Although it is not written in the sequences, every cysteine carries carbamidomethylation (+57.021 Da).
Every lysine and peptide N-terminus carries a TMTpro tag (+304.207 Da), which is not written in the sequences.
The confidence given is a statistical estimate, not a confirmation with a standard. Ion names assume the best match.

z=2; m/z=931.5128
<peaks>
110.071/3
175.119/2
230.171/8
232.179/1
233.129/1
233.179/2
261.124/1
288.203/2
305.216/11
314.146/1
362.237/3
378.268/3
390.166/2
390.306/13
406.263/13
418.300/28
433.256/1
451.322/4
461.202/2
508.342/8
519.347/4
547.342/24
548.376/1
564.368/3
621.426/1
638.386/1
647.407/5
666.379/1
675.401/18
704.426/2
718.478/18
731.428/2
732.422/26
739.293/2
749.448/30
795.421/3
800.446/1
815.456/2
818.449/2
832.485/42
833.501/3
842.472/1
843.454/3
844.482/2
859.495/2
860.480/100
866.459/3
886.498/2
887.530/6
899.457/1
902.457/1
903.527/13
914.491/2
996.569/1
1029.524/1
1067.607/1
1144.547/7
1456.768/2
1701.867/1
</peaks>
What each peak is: 305.216 [intact tag] | 378.268 [a1] | 406.263 [b1] | 451.322 [y1] | 508.342 [y2] | 621.426 [y3] | 638.386 [a3] | 666.379 [b3] | 718.478 [y4] | 795.421 [b4] | 833.501 [y5] | 866.459 [b5] | 996.569 [y6] | 1029.524 [b6] | 1067.607 [y7] | 1144.547 [b7] | 1456.768 [y10]
Top hit: TPYEAYDPIGK
ID confidence: 0.99
Molecular formula: C74[13C]14H134N14[15N]4O25; Theoretical neutral mass: 1861.0119 Da; Precursor error: -0.4 ppm; Matched intensity: 18%; Bond coverage: 9 of 10; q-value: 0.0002; Precursor neutral mass: 1861.011 Da; Order not shown by the fragments: P2-Y3

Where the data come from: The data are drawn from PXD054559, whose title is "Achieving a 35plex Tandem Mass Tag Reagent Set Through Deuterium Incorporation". The sample was prepared from Homo sapiens. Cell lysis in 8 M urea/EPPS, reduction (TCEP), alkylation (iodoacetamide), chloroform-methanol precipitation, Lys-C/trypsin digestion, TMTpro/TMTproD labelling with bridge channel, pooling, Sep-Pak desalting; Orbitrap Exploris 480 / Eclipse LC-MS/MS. Experimental condition: material: cells. Proteins were digested with trypsin. Fragmented using HCD.